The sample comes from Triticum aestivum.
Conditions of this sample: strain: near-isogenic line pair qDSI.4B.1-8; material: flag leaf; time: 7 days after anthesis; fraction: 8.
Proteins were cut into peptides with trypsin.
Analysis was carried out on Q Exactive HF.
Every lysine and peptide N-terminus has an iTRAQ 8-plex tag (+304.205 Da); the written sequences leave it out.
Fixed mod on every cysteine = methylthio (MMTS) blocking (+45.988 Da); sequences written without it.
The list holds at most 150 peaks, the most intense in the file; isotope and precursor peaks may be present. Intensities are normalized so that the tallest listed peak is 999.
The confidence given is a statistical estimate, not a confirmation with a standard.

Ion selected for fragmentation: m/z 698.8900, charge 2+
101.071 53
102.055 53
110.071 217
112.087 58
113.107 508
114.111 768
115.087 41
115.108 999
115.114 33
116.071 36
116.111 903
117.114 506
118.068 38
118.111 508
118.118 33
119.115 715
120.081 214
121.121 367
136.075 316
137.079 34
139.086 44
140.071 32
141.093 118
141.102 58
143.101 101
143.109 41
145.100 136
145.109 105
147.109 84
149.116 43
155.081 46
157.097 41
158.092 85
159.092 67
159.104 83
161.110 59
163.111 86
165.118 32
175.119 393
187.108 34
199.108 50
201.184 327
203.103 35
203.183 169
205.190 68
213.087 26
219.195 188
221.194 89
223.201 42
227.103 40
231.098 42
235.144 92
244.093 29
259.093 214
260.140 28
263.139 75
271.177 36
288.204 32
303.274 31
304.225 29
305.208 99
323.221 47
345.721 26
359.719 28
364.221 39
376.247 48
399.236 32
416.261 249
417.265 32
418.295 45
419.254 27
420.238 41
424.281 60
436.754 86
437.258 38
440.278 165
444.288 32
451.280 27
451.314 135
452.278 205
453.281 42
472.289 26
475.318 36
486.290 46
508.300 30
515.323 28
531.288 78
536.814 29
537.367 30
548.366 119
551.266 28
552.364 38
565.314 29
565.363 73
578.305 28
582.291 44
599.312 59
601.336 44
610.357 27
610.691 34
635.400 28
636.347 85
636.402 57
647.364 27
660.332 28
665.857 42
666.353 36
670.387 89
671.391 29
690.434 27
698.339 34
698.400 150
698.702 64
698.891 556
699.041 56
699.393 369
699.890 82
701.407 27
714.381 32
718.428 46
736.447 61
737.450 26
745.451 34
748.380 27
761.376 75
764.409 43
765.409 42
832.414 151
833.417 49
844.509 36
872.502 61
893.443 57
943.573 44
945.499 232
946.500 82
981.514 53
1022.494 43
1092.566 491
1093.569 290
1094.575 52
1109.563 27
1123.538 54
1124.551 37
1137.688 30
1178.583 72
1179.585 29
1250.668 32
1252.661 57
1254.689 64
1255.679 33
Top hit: FLATEDQIR, confident, 99%
Modified residues: only the fixed ones | Precursor error: -0.7 ppm | Explained intensity: 53% | Cleavages seen: 8 of 8 | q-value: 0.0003 | Measured neutral mass: 1395.765 Da
Annotation: tag reporter = 115.108, tag reporter = 116.111, tag reporter = 114.111, tag reporter = 119.115, precursor^2 = 698.891, tag reporter = 118.111, tag reporter = 113.107, tag reporter = 117.114, y1 = 175.119, precursor^2 M+1 = 699.393, tag reporter = 121.121, y3 = 416.261, y8 = 945.499, b1 = 452.278, y7 = 832.414, y1-NH3 = 158.092, y8 M+1 = 946.500, precursor^2 M+2 = 699.890, y4 = 531.288, y6 = 761.376, b2 = 565.363, a1 = 424.281, imm. R-NH3 = 112.087, b3 = 636.402, b6 = 981.514, imm. E = 102.055, imm. Q = 101.071, y7 M+1 = 833.417, b1 M+1 = 453.281, y2-NH3 = 271.177, tag reporter = 118.118, tag reporter = 115.114, y3-NH3 = 399.236, y3 M+1 = 417.265, y2 = 288.204, a2 = 537.367, y5 = 660.332